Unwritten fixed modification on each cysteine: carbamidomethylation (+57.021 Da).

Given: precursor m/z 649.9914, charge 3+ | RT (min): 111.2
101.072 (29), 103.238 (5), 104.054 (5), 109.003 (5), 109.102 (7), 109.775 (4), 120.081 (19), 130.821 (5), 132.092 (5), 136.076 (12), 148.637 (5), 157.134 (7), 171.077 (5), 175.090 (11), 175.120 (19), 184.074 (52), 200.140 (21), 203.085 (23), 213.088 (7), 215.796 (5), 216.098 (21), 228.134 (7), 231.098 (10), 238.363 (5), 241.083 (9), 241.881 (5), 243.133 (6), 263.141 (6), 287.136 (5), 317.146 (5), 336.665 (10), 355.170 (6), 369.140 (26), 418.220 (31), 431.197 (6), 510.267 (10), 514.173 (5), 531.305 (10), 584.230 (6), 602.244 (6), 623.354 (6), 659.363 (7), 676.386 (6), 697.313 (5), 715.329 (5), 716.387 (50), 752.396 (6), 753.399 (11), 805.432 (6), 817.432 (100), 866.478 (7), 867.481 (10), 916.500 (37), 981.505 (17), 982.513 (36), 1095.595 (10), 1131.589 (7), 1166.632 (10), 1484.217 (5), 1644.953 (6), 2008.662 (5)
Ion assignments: 175.120 -> y1, 418.220 -> y3, 531.305 -> y4, 659.363 -> y5, 716.387 -> y6, 817.432 -> y7, 916.500 -> y8, 1131.589 -> y10, 602.244 -> b5, 715.329 -> b6, 241.083 -> b2-H2O, 369.140 -> b3-H2O, 584.230 -> b5-H2O, 697.313 -> b6-H2O, 231.098 -> a2, 200.140 -> QV-CO internal, 216.098 -> QS internal, 228.134 -> QV internal, 287.136 -> TGQ internal, 317.146 -> TSQ internal, 101.072 -> immonium Q
Interpretation: EEQSQITSQVTGQIGWR picked at isotope +1 [good]
Backbone bonds with an ion: 10 of 16
Protein match: AP-2 complex subunit mu (AP2M1, Q96CW1)
Order not fixed by the main ion series: E1-Q5, S8-Q9, G15-W16

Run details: Derived from Homo sapiens. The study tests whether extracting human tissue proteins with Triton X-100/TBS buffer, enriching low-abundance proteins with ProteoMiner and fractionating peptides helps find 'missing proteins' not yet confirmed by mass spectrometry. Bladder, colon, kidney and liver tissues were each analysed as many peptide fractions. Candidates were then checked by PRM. Conditions of this sample: material: kidney tissue; method: LC-MS/MS, Q Exactive HF. Proteolysis: trypsin. Ion dissociation was performed by HCD.